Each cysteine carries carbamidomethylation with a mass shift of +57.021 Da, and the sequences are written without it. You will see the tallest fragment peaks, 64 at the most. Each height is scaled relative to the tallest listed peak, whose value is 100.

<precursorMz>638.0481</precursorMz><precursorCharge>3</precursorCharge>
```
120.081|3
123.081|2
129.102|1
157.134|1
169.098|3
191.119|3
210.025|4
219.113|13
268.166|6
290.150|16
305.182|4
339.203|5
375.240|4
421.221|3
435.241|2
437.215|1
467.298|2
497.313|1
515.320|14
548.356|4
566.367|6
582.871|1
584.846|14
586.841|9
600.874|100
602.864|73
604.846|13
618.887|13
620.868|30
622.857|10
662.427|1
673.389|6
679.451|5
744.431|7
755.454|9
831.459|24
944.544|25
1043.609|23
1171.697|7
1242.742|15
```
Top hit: FAAIPAVAKVLSAASPLTGK
Chance of being right: 99%
Modifications: none | Formula: C89H150N22O24 | Theoretical neutral mass: 1911.1193 Da | Share of listed intensity explained: 39% | Backbone bonds with an ion: 12 of 19 | Taxon: Chlamydomonas reinhardtii | Residues the ladder does not order: F1-A2, P5-V7, A14-S15, P16-L17, T18-K20
Ion assignments:
- 944.544: y10
- 831.459: y9
- 1043.609: y11
- 290.150: b3
- 1242.742: y13
- 515.320: y5
- 219.113: b2
- 755.454: y16(2+)
- 744.431: y8
- 1171.697: y12
- 268.166: internal-PAV
- 673.389: y7
- 566.367: internal-PAVAKV
- 339.203: internal-PAVA
- 305.182: y3
- 191.119: a2
- 120.081: imm. F
- 467.298: internal-PAVAK
- 129.102: y1-H2O
- 497.313: y5-H2O

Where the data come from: Taxonomy: Chlamydomonas reinhardtii. The protease here was trypsin. Acquired on Q Exactive HF.